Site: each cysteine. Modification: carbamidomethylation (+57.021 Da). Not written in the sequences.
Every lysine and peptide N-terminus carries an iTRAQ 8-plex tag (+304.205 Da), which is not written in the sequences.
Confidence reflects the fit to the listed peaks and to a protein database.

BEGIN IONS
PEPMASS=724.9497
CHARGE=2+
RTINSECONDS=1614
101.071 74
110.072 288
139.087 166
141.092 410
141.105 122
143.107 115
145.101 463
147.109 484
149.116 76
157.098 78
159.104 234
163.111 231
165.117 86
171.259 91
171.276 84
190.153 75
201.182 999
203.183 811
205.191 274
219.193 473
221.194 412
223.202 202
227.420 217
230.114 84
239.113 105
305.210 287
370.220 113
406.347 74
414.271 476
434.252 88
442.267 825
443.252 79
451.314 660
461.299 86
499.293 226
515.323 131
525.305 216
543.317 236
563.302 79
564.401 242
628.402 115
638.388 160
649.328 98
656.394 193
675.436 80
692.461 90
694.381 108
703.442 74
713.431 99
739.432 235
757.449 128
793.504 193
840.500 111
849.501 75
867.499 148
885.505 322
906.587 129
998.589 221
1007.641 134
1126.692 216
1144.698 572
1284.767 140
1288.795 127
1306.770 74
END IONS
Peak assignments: 101.071: imm Q, 110.072: imm H, 305.210: intact tag, 370.220: b4-H2O++, 414.271: a1+, 434.252: b5-H2O++, 442.267: b1+, 443.252: b5++, 451.314: y1+, 515.323: a2+, 525.305: b2-H2O+, 543.317: b2+, 564.401: y2+, 628.402: a3+, 638.388: b3-H2O+, 656.394: b3+, 675.436: y3-NH3+, 692.461: y3+, 739.432: b4-H2O+, 757.449: b4+, 793.504: y4+, 867.499: b5-H2O+, 885.505: b5+, 906.587: y5+, 998.589: b6+, 1007.641: y6+
Match: HTLTQIK, 0.99
PTMs: only the fixed ones
Monoisotopic mass: 1447.8972 Da
Mass error: -8.5 ppm
Intensity explained: 41%
Measured neutral mass: 1447.885 Da
Stretches of unproven order: none

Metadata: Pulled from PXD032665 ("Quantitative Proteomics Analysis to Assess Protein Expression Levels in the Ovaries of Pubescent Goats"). The material is from Capra hircus. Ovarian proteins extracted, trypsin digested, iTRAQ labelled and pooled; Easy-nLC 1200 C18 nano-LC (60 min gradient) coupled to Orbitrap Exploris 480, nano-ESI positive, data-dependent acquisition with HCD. Conditions of this sample: strain: Anhui white goat; material: ovary; itraq mix: prepubertal and pubertal ovaries. Cleavage enzyme: trypsin.